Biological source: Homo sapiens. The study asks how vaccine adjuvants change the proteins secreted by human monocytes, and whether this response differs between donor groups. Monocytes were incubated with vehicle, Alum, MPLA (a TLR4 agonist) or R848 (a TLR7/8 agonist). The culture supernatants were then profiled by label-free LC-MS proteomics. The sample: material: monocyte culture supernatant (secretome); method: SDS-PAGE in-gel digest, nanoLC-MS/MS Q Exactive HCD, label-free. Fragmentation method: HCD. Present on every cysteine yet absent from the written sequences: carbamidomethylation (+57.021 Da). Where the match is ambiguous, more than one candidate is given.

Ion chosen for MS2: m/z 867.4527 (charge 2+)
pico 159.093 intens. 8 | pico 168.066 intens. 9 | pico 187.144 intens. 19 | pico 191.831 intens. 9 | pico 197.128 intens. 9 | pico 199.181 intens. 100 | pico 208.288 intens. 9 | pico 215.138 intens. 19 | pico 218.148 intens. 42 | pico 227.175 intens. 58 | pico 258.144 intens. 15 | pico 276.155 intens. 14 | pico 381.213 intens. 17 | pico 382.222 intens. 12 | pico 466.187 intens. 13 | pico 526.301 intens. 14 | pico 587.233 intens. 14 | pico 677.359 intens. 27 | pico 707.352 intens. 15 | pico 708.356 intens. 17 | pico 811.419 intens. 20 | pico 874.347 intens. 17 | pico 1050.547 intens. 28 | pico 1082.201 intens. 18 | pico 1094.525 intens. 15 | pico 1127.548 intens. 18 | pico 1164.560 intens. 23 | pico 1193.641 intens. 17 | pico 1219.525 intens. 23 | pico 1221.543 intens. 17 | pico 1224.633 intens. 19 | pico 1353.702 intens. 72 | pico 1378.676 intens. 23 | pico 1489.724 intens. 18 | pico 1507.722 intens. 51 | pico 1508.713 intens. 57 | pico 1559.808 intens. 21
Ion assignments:
y2 218.148
y3 381.213
y5 707.352
y9 1164.560
y12 1507.722
b2 227.175
b11 1353.702
y12-H2O 1489.724
a2 199.181
y12 isotope 1508.713
Matches: {"LIVDEIIACYYYAK": "probable, 90%"}
PTMs: only the fixed ones | Theoretical neutral mass: 1732.8746 Da | Precursor error: +9.4 ppm | Explained intensity: 51% | Bonds covered: 5 of 13